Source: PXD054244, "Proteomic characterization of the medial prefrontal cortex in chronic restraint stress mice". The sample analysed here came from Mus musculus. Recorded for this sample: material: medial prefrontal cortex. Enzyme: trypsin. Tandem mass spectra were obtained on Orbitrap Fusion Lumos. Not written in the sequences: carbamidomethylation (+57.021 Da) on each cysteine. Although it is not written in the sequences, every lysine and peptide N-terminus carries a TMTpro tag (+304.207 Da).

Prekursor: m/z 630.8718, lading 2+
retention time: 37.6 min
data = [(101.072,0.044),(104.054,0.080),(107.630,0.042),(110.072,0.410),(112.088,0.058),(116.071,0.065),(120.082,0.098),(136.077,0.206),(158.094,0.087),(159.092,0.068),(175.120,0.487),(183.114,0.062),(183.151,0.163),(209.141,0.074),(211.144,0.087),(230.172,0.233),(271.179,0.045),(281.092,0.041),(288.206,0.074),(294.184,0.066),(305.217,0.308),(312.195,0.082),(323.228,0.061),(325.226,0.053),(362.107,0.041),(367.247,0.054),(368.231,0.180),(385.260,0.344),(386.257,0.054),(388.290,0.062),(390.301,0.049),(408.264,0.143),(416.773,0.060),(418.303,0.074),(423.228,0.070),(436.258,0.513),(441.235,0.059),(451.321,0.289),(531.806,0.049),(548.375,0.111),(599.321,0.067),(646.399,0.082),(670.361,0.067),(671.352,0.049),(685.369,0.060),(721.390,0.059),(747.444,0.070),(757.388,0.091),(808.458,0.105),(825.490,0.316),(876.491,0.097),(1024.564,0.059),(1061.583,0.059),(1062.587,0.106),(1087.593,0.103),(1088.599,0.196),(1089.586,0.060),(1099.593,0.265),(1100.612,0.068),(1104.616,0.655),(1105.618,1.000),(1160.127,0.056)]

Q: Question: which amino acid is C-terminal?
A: It is arginine (R).

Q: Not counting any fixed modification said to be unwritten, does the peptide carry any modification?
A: None to report.

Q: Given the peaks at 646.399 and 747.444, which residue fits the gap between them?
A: Subtraction gives 101.045, which matches the residue mass of threonine (T) (101.048).

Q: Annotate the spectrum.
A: y1 +R at 175.120, y2 +L at 288.206, y3 +P at 385.260, y7 at 825.490, b1 +M at 436.258, b3 +PL at 646.399, b4 +T at 747.444, b5 +E at 876.491, y1-17 at 158.094, y2-17 at 271.179, y3-18 at 367.247, y3-17 at 368.231, y7-17 at 808.458, a1 at 408.264, internal-PLT-18 at 294.184, internal-PLT at 312.195, internal-PLTE at 441.235, imm(M) at 104.054, imm(R-17) at 112.088, tag ion at 305.217

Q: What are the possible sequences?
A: MPLTEPLR
Reliability: 0.98

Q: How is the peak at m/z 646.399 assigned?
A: The m/z 646.399 peak is b3, meaning the first 3 residues (MPL), charge 1+.

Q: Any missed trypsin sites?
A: Missed cleavages: none.